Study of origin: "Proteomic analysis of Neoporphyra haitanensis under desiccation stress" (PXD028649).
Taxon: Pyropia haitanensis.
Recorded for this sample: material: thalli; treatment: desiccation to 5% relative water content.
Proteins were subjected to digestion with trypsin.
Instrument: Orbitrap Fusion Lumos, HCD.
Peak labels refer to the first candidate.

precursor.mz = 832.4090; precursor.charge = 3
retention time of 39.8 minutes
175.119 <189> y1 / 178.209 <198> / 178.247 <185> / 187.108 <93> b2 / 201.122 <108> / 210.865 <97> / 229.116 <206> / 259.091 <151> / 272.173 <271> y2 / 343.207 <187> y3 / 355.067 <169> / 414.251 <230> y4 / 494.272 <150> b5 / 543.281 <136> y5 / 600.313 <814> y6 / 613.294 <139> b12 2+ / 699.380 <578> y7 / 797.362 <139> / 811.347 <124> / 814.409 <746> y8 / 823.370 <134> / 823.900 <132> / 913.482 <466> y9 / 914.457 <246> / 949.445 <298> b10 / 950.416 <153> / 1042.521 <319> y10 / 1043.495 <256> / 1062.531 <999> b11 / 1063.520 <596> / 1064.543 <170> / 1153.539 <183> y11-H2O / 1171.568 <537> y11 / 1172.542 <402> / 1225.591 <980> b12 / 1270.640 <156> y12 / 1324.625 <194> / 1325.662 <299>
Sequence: SVAVHPDADGLYVEEVDVGEAAPR
Confidence: 99%
Elemental formula: C108H167N29O39
Calculated mass: 2494.1976 Da
Cleavages seen: 16 of 23
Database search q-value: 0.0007
Protein match: Uncharacterized protein (I4F81_008456, A0ACC3C727)
Location: 444-467
Observed mass: 2494.205 Da